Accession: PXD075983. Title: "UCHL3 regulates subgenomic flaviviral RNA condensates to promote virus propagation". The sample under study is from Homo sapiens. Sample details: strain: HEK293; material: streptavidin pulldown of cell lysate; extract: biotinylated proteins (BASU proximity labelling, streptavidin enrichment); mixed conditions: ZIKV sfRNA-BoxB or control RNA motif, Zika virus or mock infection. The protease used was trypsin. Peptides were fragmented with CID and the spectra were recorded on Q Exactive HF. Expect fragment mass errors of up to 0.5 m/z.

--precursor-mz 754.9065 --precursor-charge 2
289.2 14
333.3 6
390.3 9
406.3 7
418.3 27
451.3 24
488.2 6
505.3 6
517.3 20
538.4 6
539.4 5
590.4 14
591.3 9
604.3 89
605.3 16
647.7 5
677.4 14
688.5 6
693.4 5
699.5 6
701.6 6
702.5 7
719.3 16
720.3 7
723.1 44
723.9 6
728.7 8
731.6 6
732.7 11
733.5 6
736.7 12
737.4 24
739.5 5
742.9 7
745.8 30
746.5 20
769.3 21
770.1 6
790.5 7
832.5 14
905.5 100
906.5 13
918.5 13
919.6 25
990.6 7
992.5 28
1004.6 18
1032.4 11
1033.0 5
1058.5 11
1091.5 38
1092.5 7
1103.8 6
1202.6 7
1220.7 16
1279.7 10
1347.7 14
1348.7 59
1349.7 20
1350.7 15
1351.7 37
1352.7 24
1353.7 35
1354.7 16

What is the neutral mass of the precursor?
By the relation M = (m/z − 1.00728) × 2, M is 1507.798 Da.

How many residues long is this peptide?
The peptide has 10 residues.

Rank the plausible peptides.
(tmtpro)-LVC(cam)LDVSENR
Match probability: 0.99
Not ruled out: none close

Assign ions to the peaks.
289.2: y2 | 505.3: y4 | 604.3: y5 | 719.3: y6 | 832.5: y7 | 992.5: y8 | 1091.5: y9 | 517.3: b2 | 677.4: b3 | 790.5: b4 | 905.5: b5 | 1004.6: b6 | 1220.7: b8 | 488.2: y4-NH3 | 1202.6: b8-H2O | 390.3: a1 | 418.3: b1 or y3 | 745.8: parent-H2O 2+ | 605.3: y5 13C | 720.3: y6 13C | 906.5: b5 13C | 1092.5: y9 13C